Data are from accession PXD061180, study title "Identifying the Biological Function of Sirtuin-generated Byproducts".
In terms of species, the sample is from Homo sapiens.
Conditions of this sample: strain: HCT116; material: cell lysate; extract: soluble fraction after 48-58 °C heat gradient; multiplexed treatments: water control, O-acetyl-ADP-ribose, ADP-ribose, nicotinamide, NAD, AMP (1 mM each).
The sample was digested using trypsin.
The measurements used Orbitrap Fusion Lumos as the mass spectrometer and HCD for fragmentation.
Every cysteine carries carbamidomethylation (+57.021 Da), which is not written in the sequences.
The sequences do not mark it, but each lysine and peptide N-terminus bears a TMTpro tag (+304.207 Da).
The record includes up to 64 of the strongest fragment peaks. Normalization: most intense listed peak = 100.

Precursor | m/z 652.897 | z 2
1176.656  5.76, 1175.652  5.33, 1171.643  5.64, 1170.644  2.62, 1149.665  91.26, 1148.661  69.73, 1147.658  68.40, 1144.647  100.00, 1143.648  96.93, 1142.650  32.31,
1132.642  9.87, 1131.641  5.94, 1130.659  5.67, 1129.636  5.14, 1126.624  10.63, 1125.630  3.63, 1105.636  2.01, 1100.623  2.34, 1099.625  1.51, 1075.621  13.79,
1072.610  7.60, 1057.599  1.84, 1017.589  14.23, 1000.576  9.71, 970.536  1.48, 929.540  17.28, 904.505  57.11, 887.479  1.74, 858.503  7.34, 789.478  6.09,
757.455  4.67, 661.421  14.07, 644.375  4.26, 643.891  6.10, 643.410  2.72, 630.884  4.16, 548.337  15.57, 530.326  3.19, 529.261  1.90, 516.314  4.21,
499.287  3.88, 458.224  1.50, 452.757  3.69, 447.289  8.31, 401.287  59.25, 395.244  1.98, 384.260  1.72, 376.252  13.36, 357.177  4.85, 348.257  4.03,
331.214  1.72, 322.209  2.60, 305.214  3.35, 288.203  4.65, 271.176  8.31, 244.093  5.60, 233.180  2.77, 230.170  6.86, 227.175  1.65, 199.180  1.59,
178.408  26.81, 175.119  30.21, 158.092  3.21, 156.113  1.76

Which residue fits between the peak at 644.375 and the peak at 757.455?
The residue matching the gap of 113.080 is leucine or isoleucine (L/I), residue mass 113.084.

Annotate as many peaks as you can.
158.092 [y1-NH3], 175.119 [y1], 271.176 [y2-NH3], 288.203 [y2], 305.214 [whole tag], 348.257 [a1], 357.177 [internal LQD], 376.252 [b1], 384.260 [y3-NH3], 401.287 [y3], 447.289 [b2], 458.224 [internal TLQD], 499.287 [y4-NH3], 516.314 [y4], 530.326 [b3-H2O], 548.337 [b3], 643.410 [b4-H2O], 643.891 [p-H2O 2+], 644.375 [y5], 661.421 [b4], 757.455 [y6], 789.478 [b5], 858.503 [y7], 887.479 [b6-NH3], 904.505 [b6], 929.540 [y8], 1017.589 [b7]

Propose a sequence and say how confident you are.
AATLQDIIR (prob. 99%)